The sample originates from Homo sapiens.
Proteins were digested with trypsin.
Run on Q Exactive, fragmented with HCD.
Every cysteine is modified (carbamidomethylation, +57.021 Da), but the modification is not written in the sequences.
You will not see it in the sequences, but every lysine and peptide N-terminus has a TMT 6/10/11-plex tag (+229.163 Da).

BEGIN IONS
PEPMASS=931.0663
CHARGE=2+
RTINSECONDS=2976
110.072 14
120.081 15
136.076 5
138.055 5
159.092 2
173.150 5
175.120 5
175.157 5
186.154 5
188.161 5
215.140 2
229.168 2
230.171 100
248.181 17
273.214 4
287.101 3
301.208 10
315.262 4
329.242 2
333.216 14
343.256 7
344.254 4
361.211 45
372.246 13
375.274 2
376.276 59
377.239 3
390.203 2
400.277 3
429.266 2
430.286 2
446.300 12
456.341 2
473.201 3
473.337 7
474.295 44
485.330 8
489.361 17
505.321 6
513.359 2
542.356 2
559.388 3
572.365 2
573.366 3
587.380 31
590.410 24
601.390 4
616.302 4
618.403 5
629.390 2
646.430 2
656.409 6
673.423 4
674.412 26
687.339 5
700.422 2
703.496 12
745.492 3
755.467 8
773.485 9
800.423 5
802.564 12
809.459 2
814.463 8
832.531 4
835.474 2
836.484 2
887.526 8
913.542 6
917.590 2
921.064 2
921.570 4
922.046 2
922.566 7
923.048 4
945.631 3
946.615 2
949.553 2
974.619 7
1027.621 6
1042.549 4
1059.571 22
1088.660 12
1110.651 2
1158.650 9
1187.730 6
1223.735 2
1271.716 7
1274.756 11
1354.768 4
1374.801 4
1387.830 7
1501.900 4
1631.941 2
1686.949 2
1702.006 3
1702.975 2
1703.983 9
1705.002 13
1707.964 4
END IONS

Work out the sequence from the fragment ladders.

With m/z 931.0663 and charge 2+, the precursor has a neutral mass of 1860.118 Da.

Take water plus a proton (19.018) as the start and read the y series from the C-terminus:
y1 376.276: +357.258 = K(+229.16)
y2 489.361: +113.085 = L/I
y3 590.410: +101.049 = T
y4 703.496: +113.086 = L/I
y5 802.564: +99.068 = V
y6 917.590: +115.026 = D
y7 974.619: +57.029 = G
y8 1088.660: +114.041 = N
y9 1187.730: +99.070 = V
y10 1274.756: +87.026 = S
y11 1387.830: +113.074 = L/I
Mass difference, last y ion to MH+: 473.30 = possibly F + P, or L/I + M, after taking off the terminal +229.16 (order not shown)

In the b series, reading runs from the N-terminus and begins at a proton (1.007):
b1 361.211: +360.204 = M with the terminal +229.16
b2 474.295: +113.084 = L/I
b3 587.380: +113.085 = L/I
b4 674.412: +87.032 = S
b5 773.485: +99.073 = V
b6 887.526: +114.041 = N
b8 1059.571: +172.045 = possibly D + G (order not shown)
b9 1158.650: +99.079 = V
b10 1271.716: +113.066 = L/I
From the final b ion to the whole peptide (MH+ minus water): 571.40 = a gap (residues unknown)

Calculated mass 1860.116 Da; matched peptide MIISVNGDVITIK. Note that the steps do not separate L from I.

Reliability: firm
Peak identities: 230.171 intact tag | 376.276 y1 | 361.211 b1 | 474.295 b2 | 587.380 b3 | 674.412 b4 | 590.410 y3 | 1059.571 b8 | 489.361 y2 | 333.216 a1 | 802.564 y5 | 1088.660 y8 | 446.300 a2 | 703.496 y4 | 1274.756 y10 | 773.485 b5 | 1158.650 b9 | 887.526 b6 | 755.467 b5-H2O | 1387.830 y11 | 974.619 y7 | 1271.716 b10 | 922.566 parent-NH3++ | 656.409 b4-H2O | 1187.730 y9 | 1354.768 b11-H2O | 1042.549 b8-NH3 | 287.101 int. NGD | 559.388 a3 | 745.492 a5 | 215.140 int. IT | 917.590 y6